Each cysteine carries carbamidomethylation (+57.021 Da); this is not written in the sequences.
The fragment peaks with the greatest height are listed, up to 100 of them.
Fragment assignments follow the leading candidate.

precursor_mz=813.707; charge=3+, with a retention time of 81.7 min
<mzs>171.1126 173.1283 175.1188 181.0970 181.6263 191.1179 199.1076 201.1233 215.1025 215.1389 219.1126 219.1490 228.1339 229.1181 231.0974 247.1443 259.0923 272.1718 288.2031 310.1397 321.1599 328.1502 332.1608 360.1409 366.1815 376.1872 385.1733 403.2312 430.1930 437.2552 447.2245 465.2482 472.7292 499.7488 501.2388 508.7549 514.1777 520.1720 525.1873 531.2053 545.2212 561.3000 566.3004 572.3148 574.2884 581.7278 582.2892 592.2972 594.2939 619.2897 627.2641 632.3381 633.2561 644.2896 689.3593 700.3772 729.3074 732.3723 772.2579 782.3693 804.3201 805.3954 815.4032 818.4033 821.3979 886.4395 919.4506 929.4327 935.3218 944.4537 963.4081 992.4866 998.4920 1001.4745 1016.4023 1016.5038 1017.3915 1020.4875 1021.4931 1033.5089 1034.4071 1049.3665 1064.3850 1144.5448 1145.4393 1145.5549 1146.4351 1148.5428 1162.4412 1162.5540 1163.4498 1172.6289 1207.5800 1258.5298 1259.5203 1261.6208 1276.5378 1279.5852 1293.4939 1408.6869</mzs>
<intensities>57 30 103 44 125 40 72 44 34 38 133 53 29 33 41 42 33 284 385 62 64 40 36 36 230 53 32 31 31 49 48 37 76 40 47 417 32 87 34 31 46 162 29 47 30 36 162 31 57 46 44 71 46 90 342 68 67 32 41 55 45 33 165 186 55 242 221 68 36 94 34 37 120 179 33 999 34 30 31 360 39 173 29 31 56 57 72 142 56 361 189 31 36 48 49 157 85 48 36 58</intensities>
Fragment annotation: 175.1188 y1 +R | 288.2031 y2 +L | 403.2312 y3 +D | 561.3000 y5 +GT | 632.3381 y6 +A | 689.3593 y7 +G | 818.4033 y8 +E | 919.4506 y9 +T | 1016.5038 y10 +P | 508.7549 y10++ | 582.2892 y11++ +F | 215.1025 b2 +VD | 531.2053 b5 +SDN | 644.2896 b6 +L | 804.3201 b7 +C | 1034.4071 b9 +TE | 1163.4498 b10 +E | 1276.5378 b11 +I | 998.4920 y10-H2O | 499.7488 y10-H2O++ | 1145.5549 y11-H2O | 514.1777 b5-NH3 | 627.2641 b6-NH3 | 1016.4023 b9-H2O | 1017.3915 b9-NH3 | 1145.4393 b10-H2O | 1146.4351 b10-NH3 | 1258.5298 b11-H2O | 1259.5203 b11-NH3 | 171.1126 internal-PT-CO | 181.0970 internal-PT-H2O | 199.1076 internal-PT | 201.1233 internal-DL-CO | 228.1339 internal-NL | 229.1181 internal-DL | 231.0974 internal-TE | 259.0923 internal-EE | 310.1397 internal-PTE-H2O | 328.1502 internal-PTE | 360.1409 internal-TEE | 385.1733 internal-PTEG | 430.1930 internal-SDNL | 520.1720 internal-CTEE
Proposed sequence: VDSDNLCTEEIFPTEGAGTDLR, probability 0.99
Theoretical neutral mass: 2438.0907 Da
Explained intensity: 51%
Backbone bonds with an ion: 16 of 21
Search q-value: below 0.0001
Organism: Cricetulus griseus
Residues whose order the peaks leave open: V1-D2, S3-N5, T8-E9, G18-T19
Another precursor seems to contribute: FAFVEFADQNSVPR (2+), giving 219.1126 b2 | 272.1718 y2 | 366.1815 b3 | 465.2482 b4 | 572.3148 y5 | 594.2939 b5 | 700.3772 y6 | 815.4032 y7 | 886.4395 y8 | 1033.5089 y9 | 1162.5540 y10 | 1261.6208 y11 | 1408.6869 y12

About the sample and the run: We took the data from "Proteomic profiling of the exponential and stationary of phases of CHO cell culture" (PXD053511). The sample was sourced from Cricetulus griseus. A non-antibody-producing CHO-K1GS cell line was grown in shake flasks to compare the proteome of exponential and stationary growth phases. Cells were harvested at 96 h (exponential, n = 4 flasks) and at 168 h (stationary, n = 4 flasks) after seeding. The sample: strain: CHO-K1GS (non-antibody producing); material: cell pellet; medium: CD FortiCHO with 4 mM L-glutamine; treatment: cycloheximide before harvest; dose: 100 µg/ml for 5 min; time: 96 h (exponential phase). The peptides result from digestion with trypsin. Measured on Orbitrap Eclipse (HCD).